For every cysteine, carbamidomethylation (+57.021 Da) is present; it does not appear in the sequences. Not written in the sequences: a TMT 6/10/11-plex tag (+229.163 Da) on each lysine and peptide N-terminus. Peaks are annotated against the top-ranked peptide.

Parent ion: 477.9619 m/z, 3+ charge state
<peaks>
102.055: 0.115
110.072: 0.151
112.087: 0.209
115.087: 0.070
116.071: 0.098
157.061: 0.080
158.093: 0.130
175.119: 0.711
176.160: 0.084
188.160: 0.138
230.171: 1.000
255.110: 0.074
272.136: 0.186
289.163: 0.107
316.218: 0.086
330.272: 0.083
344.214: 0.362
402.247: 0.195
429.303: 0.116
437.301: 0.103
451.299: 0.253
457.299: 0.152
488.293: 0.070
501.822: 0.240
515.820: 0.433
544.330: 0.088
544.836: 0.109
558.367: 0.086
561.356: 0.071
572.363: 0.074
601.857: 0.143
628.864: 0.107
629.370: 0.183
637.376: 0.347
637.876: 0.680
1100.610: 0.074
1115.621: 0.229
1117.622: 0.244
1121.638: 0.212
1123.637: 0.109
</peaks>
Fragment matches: 102.055 (imm E) | 112.087 (imm R-NH3) | 158.093 (y1-NH3+) | 175.119 (y1+) | 230.171 (tag ion) | 272.136 (y2-NH3+) | 289.163 (y2+) | 316.218 (a1+) | 344.214 (b1+) | 402.247 (y3+) | 429.303 (a2+) | 451.299 (b4++) | 457.299 (b2+) | 488.293 (y6++) | 515.820 (b5++) | 544.330 (b3+) | 544.836 (y7++) | 572.363 (b6++)
ID: NLSKEINR
Probability correct: 0.99
PTMs: only the fixed ones
Chemical formula: C56[13C]8H112N16[15N]2O18
Calculated mass: 1430.8611 Da
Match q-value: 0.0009
Taxon: Mus musculus
Order taken from the database: none

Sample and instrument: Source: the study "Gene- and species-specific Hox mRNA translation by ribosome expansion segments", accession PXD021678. The sample comes from Mus musculus. The study asks how a stem-loop in the 5' UTR of mouse Hoxa9 mRNA recruits ribosomes through rRNA expansion segment ES9S. RNA-protein complexes were pulled down with 4xS1m-aptamer fusion RNAs (Hoxa9 elements P3 and P4 in C3H/10T1/2 cell lysate; Hoxa9 IRES180 and an unrelated viral IRES in E11.5 embryo lysate) against an aptamer-only control, and quantified by TMT 6plex. Proteolytic enzyme: trypsin. Tandem mass spectra were obtained on LTQ Orbitrap Elite by means of HCD fragmentation.